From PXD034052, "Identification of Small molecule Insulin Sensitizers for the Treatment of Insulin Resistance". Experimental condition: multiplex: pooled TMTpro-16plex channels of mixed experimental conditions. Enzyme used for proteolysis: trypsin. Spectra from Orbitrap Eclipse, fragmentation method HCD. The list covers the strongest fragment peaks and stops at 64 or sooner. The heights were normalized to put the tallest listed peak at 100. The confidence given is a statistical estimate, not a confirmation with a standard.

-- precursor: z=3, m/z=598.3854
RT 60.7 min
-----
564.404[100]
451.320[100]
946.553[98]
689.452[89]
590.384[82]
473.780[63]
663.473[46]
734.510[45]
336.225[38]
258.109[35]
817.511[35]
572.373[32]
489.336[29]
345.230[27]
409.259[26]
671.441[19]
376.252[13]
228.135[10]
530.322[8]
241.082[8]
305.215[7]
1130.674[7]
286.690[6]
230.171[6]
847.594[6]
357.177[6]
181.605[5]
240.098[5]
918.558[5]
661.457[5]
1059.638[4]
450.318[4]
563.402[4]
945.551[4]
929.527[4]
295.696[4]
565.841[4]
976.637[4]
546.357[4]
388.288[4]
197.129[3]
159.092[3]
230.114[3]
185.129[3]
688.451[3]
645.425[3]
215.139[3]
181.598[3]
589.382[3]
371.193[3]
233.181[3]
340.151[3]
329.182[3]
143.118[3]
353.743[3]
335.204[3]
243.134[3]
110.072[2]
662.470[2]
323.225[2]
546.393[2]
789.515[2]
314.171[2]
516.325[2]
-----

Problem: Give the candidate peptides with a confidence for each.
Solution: [TMTpro]-AITVQEIAVLK[TMTpro] (confidence 99%)

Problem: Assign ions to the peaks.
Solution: internal IA (185.13), internal IT-H2O (197.13), internal IT (215.14), internal VQ (228.14), internal QE-CO (230.11), internal QE-H2O (240.10), internal EI (243.13), internal QE (258.11), cleaved tag (305.22), internal EIA (314.17), internal TVQ (329.18), internal VQE (357.18), internal QEI (371.19), b1 (376.25), y1 (451.32), b2 (489.34), y2-H2O (546.39), y2 (564.40), b3-H2O (572.37), b3 (590.38), a4 (661.46), y3 (663.47), b4-H2O (671.44), b4 (689.45), y4 (734.51), a5 (789.52), b5 (817.51), y5 (847.59), a6 (918.56), b6-NH3 (929.53), b6 (946.55), y6 (976.64), b7 (1059.64), b8 (1130.67)